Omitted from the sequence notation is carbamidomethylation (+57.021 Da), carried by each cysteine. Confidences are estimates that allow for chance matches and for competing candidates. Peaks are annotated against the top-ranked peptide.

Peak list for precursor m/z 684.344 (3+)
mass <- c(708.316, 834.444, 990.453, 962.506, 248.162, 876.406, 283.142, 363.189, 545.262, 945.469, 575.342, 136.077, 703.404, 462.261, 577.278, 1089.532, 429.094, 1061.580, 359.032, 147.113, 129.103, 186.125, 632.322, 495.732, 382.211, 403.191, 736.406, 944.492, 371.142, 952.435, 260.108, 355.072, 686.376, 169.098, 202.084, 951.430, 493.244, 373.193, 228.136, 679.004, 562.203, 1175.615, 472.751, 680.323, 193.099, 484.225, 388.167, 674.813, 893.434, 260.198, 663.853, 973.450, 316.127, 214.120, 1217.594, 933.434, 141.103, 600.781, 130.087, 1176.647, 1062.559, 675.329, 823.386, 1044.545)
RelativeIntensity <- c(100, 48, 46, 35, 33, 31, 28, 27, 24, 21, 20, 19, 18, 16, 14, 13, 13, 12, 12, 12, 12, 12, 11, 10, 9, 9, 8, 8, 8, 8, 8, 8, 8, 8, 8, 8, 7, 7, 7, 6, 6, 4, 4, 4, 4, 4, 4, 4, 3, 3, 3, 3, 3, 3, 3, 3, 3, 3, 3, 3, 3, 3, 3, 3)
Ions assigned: 147.113 (y1) | 248.162 (y2) | 363.189 (y3) | 462.261 (y4) | 575.342 (y5) | 703.404 (y6) | 834.444 (y7) | 962.506 (y8) | 1061.580 (y9) | 1175.615 (y10) | 186.125 (b2) | 577.278 (b7) | 708.316 (b8) | 403.191 (b9^2+) | 876.406 (b10) | 990.453 (b11) | 495.732 (b11^2+) | 1089.532 (b12) | 545.262 (b12^2+) | 1217.594 (b13) | 674.813 (b14^2+) | 129.103 (y1-H2O) | 130.087 (y1-NH3) | 686.376 (y6-NH3) | 944.492 (y8-H2O) | 945.469 (y8-NH3) | 472.751 (y8-H2O^2+) | 1044.545 (y9-NH3) | 663.853 (y12-NH3^2+) | 169.098 (b2-NH3) | 600.781 (b13-NH3^2+) | 893.434 (b18-H2O^2+) | 680.323 (a8) | 214.120 (internal-NV) | 228.136 (internal-VQ) | 260.108 (internal-QM) | 283.142 (internal-PAN) | 373.193 (internal-MQL) | 382.211 (internal-PANV) | 388.167 (internal-QMQ) | 136.077 (immonium Y)
First choice: KGGYGGGMPANVQMQLVDTK (0.99)
Mods: none | Molecular formula: C87H143N25O28S2 | Theoretical neutral mass: 2049.9976 Da | Matched intensity: 83% | Bond coverage: 14 of 19 | From protein: CDC42 small effector protein 2 (CDC42SE2, Q9NRR3) | Location: 63-82 | Precursor neutral mass: 2050.010 Da | Residues the ladder does not order: K1-G2, G3-G7

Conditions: The sample under study is from Homo sapiens. MS/MS fragmentation: HCD.